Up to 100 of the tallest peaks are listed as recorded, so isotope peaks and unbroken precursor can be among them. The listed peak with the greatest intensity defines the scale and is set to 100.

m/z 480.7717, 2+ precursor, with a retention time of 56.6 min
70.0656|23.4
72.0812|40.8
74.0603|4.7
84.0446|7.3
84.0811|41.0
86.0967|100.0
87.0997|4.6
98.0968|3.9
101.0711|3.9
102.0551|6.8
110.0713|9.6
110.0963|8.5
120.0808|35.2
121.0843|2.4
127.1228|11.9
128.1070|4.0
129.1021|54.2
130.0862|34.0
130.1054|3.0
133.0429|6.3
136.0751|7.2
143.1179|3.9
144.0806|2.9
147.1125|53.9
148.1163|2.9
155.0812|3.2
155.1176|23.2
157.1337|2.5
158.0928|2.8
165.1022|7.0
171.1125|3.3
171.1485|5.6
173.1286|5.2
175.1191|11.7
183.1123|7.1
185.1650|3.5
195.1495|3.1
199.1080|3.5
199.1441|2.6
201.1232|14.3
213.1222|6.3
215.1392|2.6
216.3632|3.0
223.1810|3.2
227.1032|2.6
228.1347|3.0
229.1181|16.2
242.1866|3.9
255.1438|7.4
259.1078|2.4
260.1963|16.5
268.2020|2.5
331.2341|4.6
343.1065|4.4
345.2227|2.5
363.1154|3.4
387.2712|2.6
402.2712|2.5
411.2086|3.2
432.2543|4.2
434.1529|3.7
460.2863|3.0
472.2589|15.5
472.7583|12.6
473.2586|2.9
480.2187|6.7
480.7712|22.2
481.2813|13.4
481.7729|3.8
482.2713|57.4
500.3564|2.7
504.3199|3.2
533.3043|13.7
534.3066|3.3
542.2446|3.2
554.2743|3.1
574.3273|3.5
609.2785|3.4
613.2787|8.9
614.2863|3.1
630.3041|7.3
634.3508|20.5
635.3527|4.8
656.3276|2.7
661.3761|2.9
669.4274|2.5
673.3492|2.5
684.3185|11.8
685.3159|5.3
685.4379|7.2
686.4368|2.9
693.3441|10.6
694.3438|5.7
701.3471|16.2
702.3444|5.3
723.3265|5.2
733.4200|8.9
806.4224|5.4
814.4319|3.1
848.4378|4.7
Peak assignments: 147.1125 = y1 +K | 260.1963 = y2 +L | 331.2341 = y3 +A | 402.2712 = y4 +A | 533.3043 = y5 +M | 693.3441 = y6 +C[Carbamidomethyl] | 806.4224 = y7 +L | 155.1176 = b1 +[Delta:H(2)C(2)]-K | 268.2020 = b2 +L | 630.3041 = b5 +C[Carbamidomethyl]MA | 701.3471 = b6 +A | 814.4319 = b7 +L | 129.1021 = y1-H2O | 130.0862 = y1-NH3 | 242.1866 = y2-H2O | 411.2086 = b3-NH3 | 542.2446 = b4-NH3 | 613.2787 = b5-NH3 | 684.3185 = b6-NH3 | 127.1228 = a1 | 673.3492 = a6 | 472.2589 = p-NH3++ | 480.7712 = p++ | 363.1154 = C[Carbamidomethyl]MA internal | 434.1529 = C[Carbamidomethyl]MAA internal | 84.0811 = K-NH3 immonium | 86.0967 = L/I immonium | 133.0429 = C(cam) immonium | 87.0997 = L/I immonium iso1 | 130.1054 = y1-H2O iso1 | 148.1163 = y1 iso1 | 472.7583 = p-NH3++ iso1 | 473.2586 = p-NH3++ iso2 | 534.3066 = y5 iso1 | 614.2863 = b5-NH3 iso1 | 685.3159 = b6-NH3 iso1 | 694.3438 = y6 iso1 | 702.3444 = b6 iso1
Leading candidate: [Delta:H(2)C(2)]-KLC[Carbamidomethyl]MAALK (confidence 0.90)
Monoisotopic mass: 959.5296 Da
Mass error: -0.8 ppm
Cleavages seen: 7 of 7
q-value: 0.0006
Neutral mass: 959.529 Da

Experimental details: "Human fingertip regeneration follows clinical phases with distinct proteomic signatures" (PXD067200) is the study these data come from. Derived from Homo sapiens. Sample conditions: material: wound fluid; clinical group: fingertip amputation wound; treatment: silicone finger cap. Enzyme: trypsin. The experiment used Q Exactive HF as its mass spectrometer.